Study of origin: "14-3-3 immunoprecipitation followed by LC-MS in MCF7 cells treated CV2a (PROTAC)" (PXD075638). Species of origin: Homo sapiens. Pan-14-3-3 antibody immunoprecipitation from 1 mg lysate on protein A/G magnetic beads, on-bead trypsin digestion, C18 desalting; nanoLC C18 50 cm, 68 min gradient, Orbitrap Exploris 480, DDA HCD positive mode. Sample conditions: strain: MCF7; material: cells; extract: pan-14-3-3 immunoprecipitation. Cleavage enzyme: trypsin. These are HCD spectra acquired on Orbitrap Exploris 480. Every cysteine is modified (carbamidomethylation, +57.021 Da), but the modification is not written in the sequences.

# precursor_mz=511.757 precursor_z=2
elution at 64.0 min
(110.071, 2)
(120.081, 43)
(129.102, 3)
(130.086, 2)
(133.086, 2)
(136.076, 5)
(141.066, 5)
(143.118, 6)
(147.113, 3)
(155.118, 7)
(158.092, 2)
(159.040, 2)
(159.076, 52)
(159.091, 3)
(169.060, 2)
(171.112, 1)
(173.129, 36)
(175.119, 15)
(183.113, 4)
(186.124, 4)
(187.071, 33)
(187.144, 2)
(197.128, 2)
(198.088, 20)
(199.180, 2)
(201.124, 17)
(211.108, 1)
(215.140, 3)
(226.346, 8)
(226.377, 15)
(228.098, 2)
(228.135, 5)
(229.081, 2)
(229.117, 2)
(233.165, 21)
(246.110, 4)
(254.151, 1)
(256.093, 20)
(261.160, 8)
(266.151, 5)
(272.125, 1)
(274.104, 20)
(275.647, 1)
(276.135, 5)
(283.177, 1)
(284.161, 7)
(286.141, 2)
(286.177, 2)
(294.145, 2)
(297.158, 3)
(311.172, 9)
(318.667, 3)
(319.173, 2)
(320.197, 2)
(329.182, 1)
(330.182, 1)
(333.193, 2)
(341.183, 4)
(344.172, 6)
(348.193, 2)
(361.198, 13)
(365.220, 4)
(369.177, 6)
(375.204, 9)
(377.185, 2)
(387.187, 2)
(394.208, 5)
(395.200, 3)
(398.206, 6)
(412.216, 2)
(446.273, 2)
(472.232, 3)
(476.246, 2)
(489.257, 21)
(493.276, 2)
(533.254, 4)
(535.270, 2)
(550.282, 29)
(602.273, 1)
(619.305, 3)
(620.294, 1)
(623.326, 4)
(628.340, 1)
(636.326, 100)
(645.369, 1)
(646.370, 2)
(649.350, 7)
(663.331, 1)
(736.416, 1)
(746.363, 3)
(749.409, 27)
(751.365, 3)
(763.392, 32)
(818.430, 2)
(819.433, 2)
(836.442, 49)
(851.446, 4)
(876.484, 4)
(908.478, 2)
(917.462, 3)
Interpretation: DASIFQWR (99%)
Molecular formula: C47H67N13O13 | Share of listed intensity explained: 64% | Bond coverage: 6 of 7 | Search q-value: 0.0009 | Protein's organism: Homo sapiens
Peak labels:
| m/z | ion |
|---|---|
| 120.081 | imm. F |
| 158.092 | y1-NH3 |
| 159.076 | a2 |
| 159.091 | imm. W |
| 169.060 | b2-H2O |
| 173.129 | SI-CO internal |
| 175.119 | y1 |
| 183.113 | SI-H2O internal |
| 187.071 | b2 |
| 201.124 | SI internal |
| 233.165 | IF-CO internal |
| 246.110 | a3 |
| 256.093 | b3-H2O |
| 261.160 | IF internal |
| 274.104 | b3 |
| 276.135 | FQ internal |
| 318.667 | y4^2+ |
| 330.182 | SIF-H2O internal |
| 344.172 | y2-NH3 |
| 348.193 | SIF internal |
| 361.198 | y2 |
| 369.177 | b4-H2O |
| 387.187 | b4 |
| 472.232 | y3-NH3 |
| 489.257 | y3 |
| 619.305 | y4-NH3 |
| 636.326 | y4 |
| 749.409 | y5 |
| 818.430 | y6-H2O |
| 836.442 | y6 |
Another precursor seems to contribute: GLDIYVWR, 2+, precursor 511.28. Ions: b2 171.112, b3 286.141, y4 623.326, y5 736.416, y6 851.446